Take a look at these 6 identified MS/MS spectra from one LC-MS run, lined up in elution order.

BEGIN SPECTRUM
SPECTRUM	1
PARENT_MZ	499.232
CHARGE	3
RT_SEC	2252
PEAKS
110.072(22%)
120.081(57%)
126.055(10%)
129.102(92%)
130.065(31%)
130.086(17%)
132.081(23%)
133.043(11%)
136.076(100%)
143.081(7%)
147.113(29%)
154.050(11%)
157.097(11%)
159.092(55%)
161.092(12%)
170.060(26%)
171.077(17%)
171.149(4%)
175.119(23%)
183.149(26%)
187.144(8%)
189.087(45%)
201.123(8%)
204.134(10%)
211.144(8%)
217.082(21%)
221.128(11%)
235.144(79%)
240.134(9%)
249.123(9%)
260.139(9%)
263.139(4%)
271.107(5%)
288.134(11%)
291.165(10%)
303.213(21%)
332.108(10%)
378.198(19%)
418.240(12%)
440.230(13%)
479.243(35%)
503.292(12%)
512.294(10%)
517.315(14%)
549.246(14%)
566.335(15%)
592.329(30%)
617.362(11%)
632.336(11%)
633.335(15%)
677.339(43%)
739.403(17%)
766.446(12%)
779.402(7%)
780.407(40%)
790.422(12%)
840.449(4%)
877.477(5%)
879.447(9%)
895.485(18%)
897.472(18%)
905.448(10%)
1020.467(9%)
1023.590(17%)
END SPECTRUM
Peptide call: WTSTDDIC(cam)VDRK (0.99)
PTMs: carbamidomethylation on C8
Chemical formula: C62H98N18O23S
Intensity explained: 26%
Residues whose order the peaks leave open: W1-T2, S3-T4, C8-V9
What each peak is: y(1)-H2O at 129.102, y(1)-NH3 at 130.086, imm. C(cam) at 133.043, y(1) at 147.113, imm. W at 159.092, a(2) at 260.139, b(2) at 288.134, y(2) at 303.213, y(3) at 418.240, y(5) at 677.339, y(6) at 790.422, y(7) at 905.448, y(8) at 1020.467

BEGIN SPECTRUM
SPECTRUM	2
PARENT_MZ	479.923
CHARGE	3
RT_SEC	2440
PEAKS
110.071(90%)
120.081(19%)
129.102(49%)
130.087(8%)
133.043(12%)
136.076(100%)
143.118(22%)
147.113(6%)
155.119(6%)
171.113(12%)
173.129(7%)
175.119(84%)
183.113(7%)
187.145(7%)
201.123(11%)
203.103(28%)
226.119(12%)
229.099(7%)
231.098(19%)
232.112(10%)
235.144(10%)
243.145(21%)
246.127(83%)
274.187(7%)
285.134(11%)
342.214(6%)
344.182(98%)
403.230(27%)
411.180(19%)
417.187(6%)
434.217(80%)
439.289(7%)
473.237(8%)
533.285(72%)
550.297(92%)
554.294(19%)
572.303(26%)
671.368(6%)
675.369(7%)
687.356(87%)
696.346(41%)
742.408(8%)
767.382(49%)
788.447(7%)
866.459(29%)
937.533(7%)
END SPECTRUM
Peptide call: TENKVVAYVC(cam)VR (0.99)
PTMs: carbamidomethylation on C10
Chemical formula: C62H104N18O19S
Intensity explained: 49%
Residues whose order the peaks leave open: T1-E2, N3-K4
What each peak is: imm. C(cam) at 133.043, imm. Y at 136.076, VA-CO internal at 143.118, VA internal at 171.113, y(1) at 175.119, a(2) at 203.103, b(2) at 231.098, NK internal at 243.145, y(2) at 274.187, NKV internal at 342.214, y(3)-NH3 at 417.187, y(3) at 434.217, b(4) at 473.237, y(4) at 533.285, b(5)-H2O at 554.294, b(5) at 572.303, b(6) at 671.368, y(5) at 696.346, b(7) at 742.408, y(6) at 767.382, y(7) at 866.459

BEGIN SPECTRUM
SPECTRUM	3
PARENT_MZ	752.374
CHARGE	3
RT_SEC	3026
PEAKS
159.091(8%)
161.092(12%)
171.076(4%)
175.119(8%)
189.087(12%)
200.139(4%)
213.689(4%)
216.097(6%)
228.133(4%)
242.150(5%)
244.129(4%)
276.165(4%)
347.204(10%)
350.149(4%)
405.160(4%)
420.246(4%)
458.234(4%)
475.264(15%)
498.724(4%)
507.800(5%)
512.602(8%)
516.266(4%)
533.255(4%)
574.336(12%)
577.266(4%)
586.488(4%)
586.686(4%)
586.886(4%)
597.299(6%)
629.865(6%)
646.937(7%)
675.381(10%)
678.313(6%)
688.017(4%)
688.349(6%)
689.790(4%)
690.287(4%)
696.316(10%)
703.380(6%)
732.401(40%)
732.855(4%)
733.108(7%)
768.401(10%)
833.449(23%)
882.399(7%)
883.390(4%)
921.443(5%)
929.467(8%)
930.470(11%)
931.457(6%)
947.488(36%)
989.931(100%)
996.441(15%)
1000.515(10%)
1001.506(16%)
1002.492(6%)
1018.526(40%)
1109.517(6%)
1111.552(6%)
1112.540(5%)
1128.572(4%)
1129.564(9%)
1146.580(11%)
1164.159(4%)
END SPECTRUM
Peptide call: TSTDKYWNLQANTGTVQATR (0.99)
PTMs: none
Chemical formula: C96H151N29O34
Intensity explained: 62%
Residues whose order the peaks leave open: T1-S2, T3-D4
What each peak is: imm. W at 159.091, a(2) at 161.092, b(2)-H2O at 171.076, y(1) at 175.119, b(2) at 189.087, NL-CO internal at 200.139, NT internal at 216.097, NL internal at 228.133, LQ internal at 242.150, DK internal at 244.129, y(2) at 276.165, y(3) at 347.204, YW internal at 350.149, b(4) at 405.160, y(4)-NH3 at 458.234, y(4) at 475.264, b(8)^2 at 498.724, b(5) at 533.255, y(5) at 574.336, y(6) at 675.381, b(6)-H2O at 678.313, b(6) at 696.316, y(7) at 732.401, y(8) at 833.449, b(7) at 882.399, y(9)-H2O at 929.467, y(9)-NH3 at 930.470, y(9) at 947.488, b(8) at 996.441, y(10)-H2O at 1000.515, y(10)-NH3 at 1001.506, y(10) at 1018.526, b(9) at 1109.517, y(11)-H2O at 1128.572, y(11)-NH3 at 1129.564, y(11) at 1146.580

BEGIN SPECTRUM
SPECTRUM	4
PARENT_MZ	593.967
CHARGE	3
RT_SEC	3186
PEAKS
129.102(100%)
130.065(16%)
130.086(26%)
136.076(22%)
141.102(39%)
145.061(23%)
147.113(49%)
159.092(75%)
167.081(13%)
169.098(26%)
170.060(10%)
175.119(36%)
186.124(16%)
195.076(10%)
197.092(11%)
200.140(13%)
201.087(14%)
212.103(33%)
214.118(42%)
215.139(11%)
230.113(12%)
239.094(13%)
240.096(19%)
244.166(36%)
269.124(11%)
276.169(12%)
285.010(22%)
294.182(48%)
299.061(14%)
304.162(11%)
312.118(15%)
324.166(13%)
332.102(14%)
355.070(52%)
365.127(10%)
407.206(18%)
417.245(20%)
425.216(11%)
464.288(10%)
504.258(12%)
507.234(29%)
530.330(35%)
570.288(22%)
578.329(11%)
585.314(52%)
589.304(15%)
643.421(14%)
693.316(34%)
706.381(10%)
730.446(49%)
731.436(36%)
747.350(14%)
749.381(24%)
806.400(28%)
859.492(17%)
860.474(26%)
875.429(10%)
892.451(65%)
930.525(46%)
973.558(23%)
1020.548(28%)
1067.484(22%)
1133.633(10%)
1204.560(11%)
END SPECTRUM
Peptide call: APNGC(cam)FLKGEQNGLFK (0.99)
PTMs: carbamidomethylation on C5
Chemical formula: C79H122N22O23S
Intensity explained: 35%
Residues whose order the peaks leave open: G4-F6, G9-E10, G13-L14
What each peak is: y(1)-H2O at 129.102, y(1)-NH3 at 130.086, a(2) at 141.102, y(1) at 147.113, b(2) at 169.098, PNG internal at 269.124, y(2)-H2O at 276.169, y(2) at 294.182, NGC(cam) internal at 332.102, GC(cam)F internal at 365.127, y(4) at 464.288, y(15)^3 at 570.288, y(5) at 578.329, y(6) at 706.381, y(13)^2 at 749.381, y(14)^2 at 806.400, y(8)-NH3 at 875.429, y(8) at 892.451, y(9) at 1020.548, y(10) at 1133.633

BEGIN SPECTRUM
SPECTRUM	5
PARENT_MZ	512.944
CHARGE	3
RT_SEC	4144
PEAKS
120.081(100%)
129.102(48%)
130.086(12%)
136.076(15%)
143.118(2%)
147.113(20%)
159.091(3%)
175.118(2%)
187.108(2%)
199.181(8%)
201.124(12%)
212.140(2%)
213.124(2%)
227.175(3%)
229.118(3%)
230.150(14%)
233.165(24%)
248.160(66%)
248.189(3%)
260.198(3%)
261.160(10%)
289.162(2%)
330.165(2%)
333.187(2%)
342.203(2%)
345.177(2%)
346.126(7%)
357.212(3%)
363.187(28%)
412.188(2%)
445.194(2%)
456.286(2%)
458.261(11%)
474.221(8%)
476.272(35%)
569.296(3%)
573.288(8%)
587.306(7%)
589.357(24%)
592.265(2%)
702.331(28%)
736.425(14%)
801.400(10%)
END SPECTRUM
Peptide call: DLKTEDVFIIDTK (0.99)
PTMs: none
Chemical formula: C69H113N15O24
Intensity explained: 90%
Residues whose order the peaks leave open: D1-L2
What each peak is: imm. F at 120.081, y(1)-H2O at 129.102, y(1)-NH3 at 130.086, y(1) at 147.113, II-CO internal at 199.181, a(2) at 201.124, II internal at 227.175, b(2) at 229.118, y(2)-H2O at 230.150, FI-CO internal at 233.165, y(2) at 248.160, FI internal at 261.160, IDT internal at 330.165, IID internal at 342.203, y(3)-H2O at 345.177, TED internal at 346.126, b(3) at 357.212, y(3) at 363.187, TEDV internal at 445.194, b(4) at 458.261, KTED internal at 474.221, y(4) at 476.272, b(5)-H2O at 569.296, b(5) at 587.306, y(5) at 589.357, b(6) at 702.331, y(6) at 736.425, b(7) at 801.400

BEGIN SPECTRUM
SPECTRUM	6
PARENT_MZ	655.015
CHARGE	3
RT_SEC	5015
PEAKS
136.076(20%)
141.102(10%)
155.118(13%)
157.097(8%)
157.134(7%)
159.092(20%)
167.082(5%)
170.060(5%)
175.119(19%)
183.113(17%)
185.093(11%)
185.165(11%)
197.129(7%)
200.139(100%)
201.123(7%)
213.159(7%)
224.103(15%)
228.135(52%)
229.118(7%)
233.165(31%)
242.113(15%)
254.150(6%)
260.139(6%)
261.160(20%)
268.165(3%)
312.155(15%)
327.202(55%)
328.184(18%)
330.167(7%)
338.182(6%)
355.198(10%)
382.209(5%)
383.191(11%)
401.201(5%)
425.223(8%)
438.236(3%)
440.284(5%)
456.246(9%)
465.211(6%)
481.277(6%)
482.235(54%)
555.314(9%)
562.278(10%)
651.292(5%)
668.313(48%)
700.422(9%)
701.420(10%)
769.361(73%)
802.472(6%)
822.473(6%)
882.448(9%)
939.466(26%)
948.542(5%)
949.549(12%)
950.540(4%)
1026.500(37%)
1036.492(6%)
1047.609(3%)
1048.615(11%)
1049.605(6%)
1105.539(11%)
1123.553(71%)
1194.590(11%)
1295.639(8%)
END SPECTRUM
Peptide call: NIVLDLTAPSGITWGSYR (0.99)
PTMs: none
Chemical formula: C89H139N23O27
Intensity explained: 76%
Residues whose order the peaks leave open: N1-I2, G15-S16
What each peak is: imm. Y at 136.076, PS-CO internal at 157.097, imm. W at 159.092, PS-H2O internal at 167.082, y(1) at 175.119, PS internal at 185.093, IV-CO internal at 185.165, a(2) at 200.139, LD-CO internal at 201.123, IV internal at 213.159, PSG-H2O internal at 224.103, b(2) at 228.135, LD internal at 229.118, PSG internal at 242.113, DLT-H2O internal at 312.155, b(3) at 327.202, DLT internal at 330.167, y(2) at 338.182, PSGI internal at 355.198, DLTA internal at 401.201, b(4) at 440.284, PSGIT internal at 456.246, y(4)-NH3 at 465.211, y(4) at 482.235, b(5) at 555.314, y(10)^2 at 562.278, y(5)-NH3 at 651.292, y(5) at 668.313, y(6) at 769.361, b(8)-H2O at 822.473, y(7) at 882.448, y(8) at 939.466, y(9) at 1026.500, y(10)-H2O at 1105.539, y(10) at 1123.553, y(11) at 1194.590, y(12) at 1295.639

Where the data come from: The analysed material came from Dreissena polymorpha. The sample was digested using trypsin. Instrument used: Q Exactive HF.